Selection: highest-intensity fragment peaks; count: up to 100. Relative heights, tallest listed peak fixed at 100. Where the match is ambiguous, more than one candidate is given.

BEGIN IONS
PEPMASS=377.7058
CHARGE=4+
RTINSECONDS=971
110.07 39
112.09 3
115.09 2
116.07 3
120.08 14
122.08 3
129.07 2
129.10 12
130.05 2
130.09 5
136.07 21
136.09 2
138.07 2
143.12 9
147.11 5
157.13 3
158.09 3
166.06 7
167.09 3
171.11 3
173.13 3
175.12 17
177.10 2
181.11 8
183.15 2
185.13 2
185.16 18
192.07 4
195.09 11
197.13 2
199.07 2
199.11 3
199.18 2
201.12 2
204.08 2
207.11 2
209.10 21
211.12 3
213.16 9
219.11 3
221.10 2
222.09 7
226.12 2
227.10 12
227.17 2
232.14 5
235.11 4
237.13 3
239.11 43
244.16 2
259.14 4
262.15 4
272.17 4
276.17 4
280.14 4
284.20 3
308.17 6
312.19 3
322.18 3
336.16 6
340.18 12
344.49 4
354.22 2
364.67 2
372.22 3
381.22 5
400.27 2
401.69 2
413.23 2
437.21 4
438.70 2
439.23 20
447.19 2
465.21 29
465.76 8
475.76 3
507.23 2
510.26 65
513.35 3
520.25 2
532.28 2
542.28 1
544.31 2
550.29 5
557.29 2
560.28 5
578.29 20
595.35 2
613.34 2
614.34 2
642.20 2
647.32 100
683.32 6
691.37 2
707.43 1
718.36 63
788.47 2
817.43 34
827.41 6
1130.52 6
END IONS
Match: THPELLVAHAYTR - 0.99
Mods: none | Theoretical neutral mass: 1506.7943 Da | Mass error: -0.1 ppm | From protein: Heme oxygenase 1 (Hmox1, P14901) | Organism: Mus musculus | Observed mass: 1506.794 Da | Order not fixed by the main ion series: T1-H2
Explained peaks: 175.12 = y1; 276.17 = y2; 439.23 = y3; 510.26 = y4; 647.32 = y5; 718.36 = y6; 817.43 = y7; 465.76 = y8++; 239.11 = b2; 336.16 = b3; 465.21 = b4; 578.29 = b5; 691.37 = b6; 158.09 = y1-NH3; 259.14 = y2-NH3; 221.10 = b2-H2O; 447.19 = b4-H2O; 560.28 = b5-H2O; 211.12 = a2; 308.17 = a3; 437.21 = a4; 550.29 = a5; 143.12 = int. VA-CO; 171.11 = int. VA; 181.11 = int. AH-CO; 185.16 = int. LV-CO; 199.11 = int. PE-CO; 199.18 = int. LL-CO; 209.10 = int. AH; 213.16 = int. LV; 227.10 = int. PE; 227.17 = int. LL; 280.14 = int. AHA; 284.20 = int. LVA; 322.18 = int. PEL-H2O; 340.18 = int. PEL; 110.07 = H immonium; 112.09 = R-NH3 immonium; 136.07 = Y immonium

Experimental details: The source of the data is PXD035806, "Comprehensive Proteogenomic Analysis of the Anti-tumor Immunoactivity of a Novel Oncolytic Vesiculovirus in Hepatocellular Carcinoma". Taxonomy: Mus musculus. Proteomic profiling of mouse tumor and tissue samples after treatment with the oncolytic Jurona virus in hepatocellular carcinoma models. Treated tumors are compared with PBS-injected controls, and some groups also received anti-PD-1. Sample details: extract: FFPE tissue, SDS lysis, FASP trypsin digestion. The digestion used trypsin. Note that the instrument was Orbitrap Exploris 480.